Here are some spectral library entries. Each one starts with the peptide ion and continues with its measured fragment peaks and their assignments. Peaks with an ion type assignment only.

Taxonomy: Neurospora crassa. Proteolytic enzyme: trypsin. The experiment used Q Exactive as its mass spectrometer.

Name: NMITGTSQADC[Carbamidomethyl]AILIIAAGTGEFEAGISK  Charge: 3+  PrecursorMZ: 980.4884
'359.176' '100' <b3>
'246.092' '95' <b2>
'234.145' '88' <y2>
'475.288' '80' <y5>
'218.097' '77' <a2>
'1095.536' '76' <y11>
'404.253' '58' <y4>
'129.103' '54' <y1-H2O>
'937.461' '51' <y9>
'120.081' '48' <imm(F)>
'1250.495' '39' <b12>
'751.391' '39' <y7>
'1166.548' '38' <y12>
'1237.590' '34' <y13>
'215.139' '26' <int IT>
'227.175' '18' <int IL>
'1038.509' '17' <y10>
'199.181' '17' <int IL-CO>
'460.226' '15' <b4>
'618.288' '15' <b6>
'1077.511' '15' <y11-H2O>
'604.327' '14' <y6>
'147.113' '11' <y1>
'1148.555' '11' <y12-H2O>
'159.077' '11' <int TG>
'277.119' '11' <int EF>
'904.422' '10' <b9>
'1332.692' '10' <y14-H2O>
'347.229' '10' <y3>
'185.129' '9' <int AI>
'600.275' '9' <b6-H2O>
'216.134' '9' <y2-H2O>
'334.138' '8' <int GEF>
'157.133' '8' <int AI-CO>
'130.087' '8' <y1-NH3>
'256.165' '8' <int IAA>
Probability correct: 99%

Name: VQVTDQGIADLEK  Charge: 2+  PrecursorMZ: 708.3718
'228.135' '100' <b2>
'211.108' '34' <b2-NH3>
'575.304' '21' <y5>
'1089.542' '19' <y10>
'745.410' '18' <y7>
'389.240' '16' <y3>
'1188.620' '16' <y11>
'200.140' '13' <a2>
'504.268' '13' <y4>
'147.113' '10' <y1>
'327.202' '10' <b3>
'856.435' '9' <y8-NH3>
'129.103' '9' <y1-H2O>
'988.492' '8' <y9>
'258.145' '7' <y2-H2O>
'201.124' '7' <int VT>
'183.113' '6' <int VT-H2O>
'402.162' '6' <int TDQG>
'301.115' '3' <int DQG>
'130.087' '3' <y1-NH3>
'276.155' '3' <y2>
'101.071' '3' <imm(Q)>
'311.173' '2' <int QVT-H2O>
'244.093' '2' <int DQ>
'357.179' '2' <int GIAD>
'217.081' '2' <int TD>
'300.157' '2' <int IAD>
'649.838' '2' <y12-H2O(2+)>
'173.129' '2' <int VT-CO>
'487.247' '2' <y4-NH3>
'329.181' '2' <int QVT>
'688.392' '2' <y6>
'102.056' '2' <imm(E)>
'444.208' '2' <int QVTD>
Probability correct: 99%